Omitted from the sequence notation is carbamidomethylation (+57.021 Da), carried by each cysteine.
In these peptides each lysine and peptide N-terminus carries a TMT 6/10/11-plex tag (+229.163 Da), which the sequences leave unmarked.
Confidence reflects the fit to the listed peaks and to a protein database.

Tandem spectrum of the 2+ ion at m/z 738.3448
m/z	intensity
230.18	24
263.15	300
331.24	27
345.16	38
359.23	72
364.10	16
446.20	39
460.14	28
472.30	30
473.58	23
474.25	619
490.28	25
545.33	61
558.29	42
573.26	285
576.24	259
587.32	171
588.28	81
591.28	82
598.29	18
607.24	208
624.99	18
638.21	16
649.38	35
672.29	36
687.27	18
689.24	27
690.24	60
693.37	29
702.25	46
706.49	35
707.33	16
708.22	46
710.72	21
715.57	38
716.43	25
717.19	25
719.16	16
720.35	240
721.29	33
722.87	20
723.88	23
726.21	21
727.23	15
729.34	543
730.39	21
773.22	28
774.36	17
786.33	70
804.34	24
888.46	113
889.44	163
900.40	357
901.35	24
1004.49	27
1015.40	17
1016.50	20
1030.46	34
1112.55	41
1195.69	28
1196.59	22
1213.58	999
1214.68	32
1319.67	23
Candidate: DTPENNPDTPF
How sure: 0.99
Other possibilities: none found
PTMs: only the fixed ones
Chemical formula: C61[13C]4H95N14[15N]O24
Calculated mass: 1474.6779 Da
Mass error: -1.9 ppm
Share of listed intensity explained: 48%
Backbone bonds with an ion: 7 of 10
Protein match: NADH dehydrogenase [ubiquinone] flavoprotein 2, mitochondrial (Ndufv2, P19234)
Protein positions: 42-52
Taxon: Rattus norvegicus
What each peak is: y2 = 263.15, b1 = 345.16, y3 = 364.10, b2 = 446.20, y5-H2O = 558.29, y5 = 576.24, y6 = 690.24, parent-H2O++ = 729.34, y7 = 804.34, b6 = 900.40, b6 isotope = 901.35, y9 = 1030.46, b8 = 1112.55, b9 = 1213.58, b9 isotope = 1214.68

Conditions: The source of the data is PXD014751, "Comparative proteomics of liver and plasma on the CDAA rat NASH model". The sample was obtained from Rattus norvegicus. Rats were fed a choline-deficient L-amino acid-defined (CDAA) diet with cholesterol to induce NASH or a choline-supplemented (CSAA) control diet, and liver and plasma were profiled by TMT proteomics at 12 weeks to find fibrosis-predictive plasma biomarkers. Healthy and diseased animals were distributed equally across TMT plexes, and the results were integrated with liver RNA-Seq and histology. Sample details: strain: Han Wistar (RjHan:WI); time: 12 weeks on diet; diet: CDAA and CSAA animals mixed in one TMT plex. Protein cleavage by trypsin. MS/MS on Orbitrap Fusion Lumos, fragmentation by CID. Fragment masses are of low resolution, good to about 0.5 m/z.